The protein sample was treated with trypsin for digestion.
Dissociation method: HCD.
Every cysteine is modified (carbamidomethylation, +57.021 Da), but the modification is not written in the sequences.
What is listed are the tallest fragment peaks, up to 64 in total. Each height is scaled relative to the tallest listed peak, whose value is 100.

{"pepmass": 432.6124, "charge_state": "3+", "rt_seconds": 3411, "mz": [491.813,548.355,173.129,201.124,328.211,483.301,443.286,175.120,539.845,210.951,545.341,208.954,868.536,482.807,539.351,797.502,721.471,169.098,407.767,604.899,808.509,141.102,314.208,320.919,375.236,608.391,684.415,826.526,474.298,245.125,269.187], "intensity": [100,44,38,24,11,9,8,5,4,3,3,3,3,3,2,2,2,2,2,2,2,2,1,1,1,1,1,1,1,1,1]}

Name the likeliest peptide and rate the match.
#1 SLLPALRAVISR, probability 99%

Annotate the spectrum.
internal PA-CO at 141.102, internal PA at 169.098, a2 at 173.129, y1 at 175.120, b2 at 201.124, y2-NH3 at 245.125, b3 at 314.208, y9³⁺ at 328.211, y3 at 375.236, y7²⁺ at 407.767, y8²⁺ at 443.286, y9-H2O²⁺ at 482.807, y9-NH3²⁺ at 483.301, y9²⁺ at 491.813, y10-H2O²⁺ at 539.351, y10-NH3²⁺ at 539.845, y5 at 545.341, y10²⁺ at 548.355, y11²⁺ at 604.899, internal PALRAV at 608.391, y6-NH3 at 684.415, y7-NH3 at 797.502, y8-NH3 at 868.536